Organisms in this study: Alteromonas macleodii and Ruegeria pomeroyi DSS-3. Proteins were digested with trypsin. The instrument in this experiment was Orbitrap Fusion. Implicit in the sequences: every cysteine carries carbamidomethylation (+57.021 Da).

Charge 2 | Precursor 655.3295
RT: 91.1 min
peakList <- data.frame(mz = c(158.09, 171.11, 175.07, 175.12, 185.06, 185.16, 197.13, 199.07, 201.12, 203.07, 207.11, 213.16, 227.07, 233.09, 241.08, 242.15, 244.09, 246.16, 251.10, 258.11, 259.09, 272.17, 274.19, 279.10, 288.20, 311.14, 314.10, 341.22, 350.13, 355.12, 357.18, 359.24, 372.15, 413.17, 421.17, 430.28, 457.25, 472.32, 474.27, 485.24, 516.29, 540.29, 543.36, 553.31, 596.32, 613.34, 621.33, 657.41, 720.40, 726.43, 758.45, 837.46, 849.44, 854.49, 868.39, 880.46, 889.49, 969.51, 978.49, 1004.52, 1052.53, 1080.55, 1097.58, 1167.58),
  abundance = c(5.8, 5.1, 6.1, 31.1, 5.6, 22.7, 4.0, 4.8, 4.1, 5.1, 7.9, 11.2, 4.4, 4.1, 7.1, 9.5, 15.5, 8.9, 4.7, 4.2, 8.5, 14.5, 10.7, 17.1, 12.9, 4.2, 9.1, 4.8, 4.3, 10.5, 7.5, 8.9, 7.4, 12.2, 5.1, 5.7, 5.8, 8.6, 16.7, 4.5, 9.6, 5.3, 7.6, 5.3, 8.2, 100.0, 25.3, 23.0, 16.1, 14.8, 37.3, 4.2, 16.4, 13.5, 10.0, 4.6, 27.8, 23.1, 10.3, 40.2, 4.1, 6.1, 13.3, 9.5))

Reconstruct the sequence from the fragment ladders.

Since the precursor at m/z 655.3295 has charge 2+, its neutral mass is 1308.644 Da.

Start at 19.018 (water plus a proton) and follow the y series from the C-terminus:
y1 175.12: +156.10 = R
y2 246.16: +71.04 = A
y3 359.24: +113.08 = L/I
y4 472.32: +113.08 = L/I
y5 543.36: +71.04 = A
y6 657.41: +114.05 = N
y7 758.45: +101.04 = T
y8 889.49: +131.04 = M
y9 1004.52: +115.03 = D
y10 1167.58: +163.06 = Y
End of the y ladder to MH+: 142.07 = a gap consistent with A + A

Together the steps give [142.07 Da]YDMTNALLAR, with each open stretch written as its mass. L is written for L/I.

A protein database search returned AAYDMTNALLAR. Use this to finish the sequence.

AA weighs 142.074, for the gap of 142.07.
Total: 1308.650 Da calculated, 1308.644 Da from the precursor.

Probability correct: 99%
Peak identities:
- y1 +R, 175.12
- y2 +A, 246.16
- y3 +L, 359.24
- y4 +L, 472.32
- y5 +A, 543.36
- y6 +N, 657.41
- y7 +T, 758.45
- y8 +M, 889.49
- y9 +D, 1004.52
- y10 +Y, 1167.58
- b4, 421.17
- y1-NH3, 158.09
- internal AYD, 350.13
Another precursor seems to contribute: VLQDQLPPFPR (2+), giving b2 213.16, y2 272.17, b3 341.22, y4 516.29, y5 613.34, y6 726.43, y7 854.49, y8 969.51, y9 1097.58